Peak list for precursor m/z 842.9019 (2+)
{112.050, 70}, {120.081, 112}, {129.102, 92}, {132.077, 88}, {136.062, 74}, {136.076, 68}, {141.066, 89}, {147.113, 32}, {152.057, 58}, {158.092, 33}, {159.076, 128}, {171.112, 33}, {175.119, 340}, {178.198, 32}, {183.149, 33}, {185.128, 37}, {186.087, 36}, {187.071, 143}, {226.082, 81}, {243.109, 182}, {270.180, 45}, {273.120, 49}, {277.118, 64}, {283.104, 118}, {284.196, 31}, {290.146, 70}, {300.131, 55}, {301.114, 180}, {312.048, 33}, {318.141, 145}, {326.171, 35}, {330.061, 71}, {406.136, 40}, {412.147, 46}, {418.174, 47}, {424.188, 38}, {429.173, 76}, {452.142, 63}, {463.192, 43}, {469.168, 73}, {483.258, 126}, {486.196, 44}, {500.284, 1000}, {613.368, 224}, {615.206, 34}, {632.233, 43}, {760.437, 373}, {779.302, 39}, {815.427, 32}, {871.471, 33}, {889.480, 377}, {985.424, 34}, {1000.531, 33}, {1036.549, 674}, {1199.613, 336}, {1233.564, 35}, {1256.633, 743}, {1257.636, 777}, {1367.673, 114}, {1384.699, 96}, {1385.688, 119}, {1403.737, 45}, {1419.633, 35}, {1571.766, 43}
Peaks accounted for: 175.119: y1 +R | 290.146: y2 +D | 500.284: y4 +PI | 613.368: y5 +L | 760.437: y6 +F | 889.480: y7 +E | 1036.549: y8 +F | 1199.613: y9 +Y | 1256.633: y10 +G | 1384.699: y11 +Q | 187.071: b2 +N[Deamidated]A | 301.114: b3 +N | 429.173: b4 +Q | 486.196: b5 +G | 158.092: y1-NH3 | 483.258: y4-NH3 | 871.471: y7-H2O | 1367.673: y11-NH3 | 283.104: b3-H2O | 412.147: b4-NH3 | 469.168: b5-NH3 | 632.233: b6-NH3 | 779.302: b7-NH3 | 159.076: a2 | 273.120: a3 | 186.087: internal AN | 243.109: internal NQ | 277.118: internal FE | 300.131: internal NQG | 326.171: internal PID | 424.188: internal FEF | 463.192: internal NQGY | 120.081: F immonium | 136.076: Y immonium | 1257.636: y10 iso1 | 1385.688: y11 iso1
Best hit: N[Deamidated]ANQGYFEFLPIDR
Probability correct: 75%
Competing matches: NAN[Deamidated]QGYFEFLPIDR (20%)
The peaks do not settle the modification site.
Measured neutral mass: 1683.789 Da

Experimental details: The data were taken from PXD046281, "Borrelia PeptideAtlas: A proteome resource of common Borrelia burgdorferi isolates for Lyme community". Biological source: Borreliella burgdorferi. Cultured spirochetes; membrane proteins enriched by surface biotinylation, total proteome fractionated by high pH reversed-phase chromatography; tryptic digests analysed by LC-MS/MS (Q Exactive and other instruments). Conditions of this sample: run type: fraction series; strain: B31-5A4; extract: total proteome, high pH reversed-phase fractionation; fraction: fraction 1.